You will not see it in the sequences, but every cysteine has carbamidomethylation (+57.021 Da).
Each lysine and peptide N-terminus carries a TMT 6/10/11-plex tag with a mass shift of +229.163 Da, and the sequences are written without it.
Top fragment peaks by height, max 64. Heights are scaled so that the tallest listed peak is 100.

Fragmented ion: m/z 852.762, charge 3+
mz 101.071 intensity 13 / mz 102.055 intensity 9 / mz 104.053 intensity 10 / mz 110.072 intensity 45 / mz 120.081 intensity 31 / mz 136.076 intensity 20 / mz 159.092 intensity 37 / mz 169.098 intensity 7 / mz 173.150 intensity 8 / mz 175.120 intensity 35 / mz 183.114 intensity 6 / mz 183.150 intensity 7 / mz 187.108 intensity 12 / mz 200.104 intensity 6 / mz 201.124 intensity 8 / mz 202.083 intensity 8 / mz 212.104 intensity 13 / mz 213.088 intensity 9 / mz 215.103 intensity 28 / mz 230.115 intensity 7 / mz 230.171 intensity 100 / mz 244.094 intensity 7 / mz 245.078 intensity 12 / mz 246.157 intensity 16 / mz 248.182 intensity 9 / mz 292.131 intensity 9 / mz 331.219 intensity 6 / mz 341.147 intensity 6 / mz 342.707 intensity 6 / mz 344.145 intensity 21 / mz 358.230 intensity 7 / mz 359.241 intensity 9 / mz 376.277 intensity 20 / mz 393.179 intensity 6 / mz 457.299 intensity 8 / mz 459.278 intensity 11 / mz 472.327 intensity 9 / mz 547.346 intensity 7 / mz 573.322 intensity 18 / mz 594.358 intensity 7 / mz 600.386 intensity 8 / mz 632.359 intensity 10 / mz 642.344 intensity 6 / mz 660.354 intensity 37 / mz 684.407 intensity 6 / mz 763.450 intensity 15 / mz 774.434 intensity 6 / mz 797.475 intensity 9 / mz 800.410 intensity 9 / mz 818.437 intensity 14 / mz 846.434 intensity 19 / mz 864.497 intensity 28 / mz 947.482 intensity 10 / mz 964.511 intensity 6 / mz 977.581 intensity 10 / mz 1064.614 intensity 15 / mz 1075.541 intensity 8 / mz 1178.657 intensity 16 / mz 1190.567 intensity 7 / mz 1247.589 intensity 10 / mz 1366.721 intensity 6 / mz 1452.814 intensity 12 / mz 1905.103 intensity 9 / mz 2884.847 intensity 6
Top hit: TQNSWTQDGMNSLTYQLLAR
Match confidence: 99%
Modified residues: only the fixed ones
Molecular formula: C107[13C]4H175N30[15N]O36S
Monoisotopic mass: 2555.2641 Da
Share of listed intensity explained: 64%
Cleavages seen: 19 of 19
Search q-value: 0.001
From protein: Beta-1,4-galactosyltransferase 3 (B4GALT3, O60512)
Precursor neutral mass: 2555.264 Da
Stretches of unproven order: none
Labelled peaks: [(230.171, "tag ion"), (660.354, "b4"), (159.092, "W immonium"), (175.120, "y1"), (864.497, "y7"), (136.076, "Y immonium"), (846.434, "b5"), (573.322, "b3"), (246.157, "y2"), (1178.657, "y10"), (763.450, "y6"), (1064.614, "y9"), (818.437, "a5"), (101.071, "Q immonium"), (212.104, "int. TQ-18"), (459.278, "b2"), (947.482, "b6"), (977.581, "y8"), (632.359, "a4"), (1247.589, "b9"), (104.053, "M immonium"), (359.241, "y3"), (472.327, "y4"), (292.131, "int. YQ"), (600.386, "y5"), (201.124, "int. SL"), (202.083, "int. NS"), (1075.541, "b7"), (244.094, "int. QD"), (230.115, "int. TQ"), (1190.567, "b8"), (642.344, "b4-18"), (331.219, "b1"), (1366.721, "y12"), (393.179, "int. TYQ"), (183.114, "int. SL-18")]

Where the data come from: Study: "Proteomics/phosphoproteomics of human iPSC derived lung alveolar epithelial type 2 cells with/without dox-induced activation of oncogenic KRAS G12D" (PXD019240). Organism: Homo sapiens. Protease: trypsin. The mass spectrometer was Q Exactive HF-X. The software merged each recognised isotope cluster into one peak at charge 1.